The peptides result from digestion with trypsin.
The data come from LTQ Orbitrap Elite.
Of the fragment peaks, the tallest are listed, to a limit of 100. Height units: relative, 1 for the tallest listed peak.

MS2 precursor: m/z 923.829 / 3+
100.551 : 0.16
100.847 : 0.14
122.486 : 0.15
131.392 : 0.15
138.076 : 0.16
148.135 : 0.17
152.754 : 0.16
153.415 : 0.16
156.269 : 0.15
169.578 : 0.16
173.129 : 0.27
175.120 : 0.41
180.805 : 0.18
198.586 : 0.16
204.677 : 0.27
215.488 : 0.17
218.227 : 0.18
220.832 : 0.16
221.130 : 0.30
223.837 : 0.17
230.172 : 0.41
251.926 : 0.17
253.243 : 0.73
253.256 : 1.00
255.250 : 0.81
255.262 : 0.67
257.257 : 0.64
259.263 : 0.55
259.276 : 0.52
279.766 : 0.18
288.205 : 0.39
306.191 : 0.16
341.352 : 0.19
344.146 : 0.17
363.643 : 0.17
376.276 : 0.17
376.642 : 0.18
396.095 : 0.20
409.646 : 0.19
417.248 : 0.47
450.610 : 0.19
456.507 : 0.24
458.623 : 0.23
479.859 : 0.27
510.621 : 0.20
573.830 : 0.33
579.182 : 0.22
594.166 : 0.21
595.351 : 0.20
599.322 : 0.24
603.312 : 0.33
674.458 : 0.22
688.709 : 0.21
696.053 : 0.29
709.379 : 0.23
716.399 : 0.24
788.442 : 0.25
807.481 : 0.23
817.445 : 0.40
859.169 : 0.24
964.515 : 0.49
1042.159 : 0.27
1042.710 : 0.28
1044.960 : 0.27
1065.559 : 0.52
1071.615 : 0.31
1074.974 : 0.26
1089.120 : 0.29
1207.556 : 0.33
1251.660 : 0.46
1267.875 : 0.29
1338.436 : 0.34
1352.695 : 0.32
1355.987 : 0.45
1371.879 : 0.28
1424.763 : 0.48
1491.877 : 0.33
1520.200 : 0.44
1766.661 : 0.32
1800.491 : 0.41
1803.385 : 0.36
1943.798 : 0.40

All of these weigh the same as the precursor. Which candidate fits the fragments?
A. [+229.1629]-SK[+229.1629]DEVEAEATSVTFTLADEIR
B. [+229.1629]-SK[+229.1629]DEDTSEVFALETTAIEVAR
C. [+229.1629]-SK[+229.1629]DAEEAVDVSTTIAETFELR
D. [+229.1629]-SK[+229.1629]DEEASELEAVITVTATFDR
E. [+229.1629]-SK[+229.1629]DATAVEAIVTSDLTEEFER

A, i.e. [+229.1629]-SK[+229.1629]DEVEAEATSVTFTLADEIR. Number of matched b and y ions: 13 for A, 2 for B, 4 for C, 3 for D and 2 for E.

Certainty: 0.90
Assigned peaks: 175.120 = y1, 230.172 = whole tag, 288.205 = y2, 417.248 = y3, 573.830 = b6++, 603.312 = y5, 674.458 = b2, 709.379 = b9++, 716.399 = y6, 817.445 = y7, 964.515 = y8, 1065.559 = y9, 1251.660 = y11, 1352.695 = y12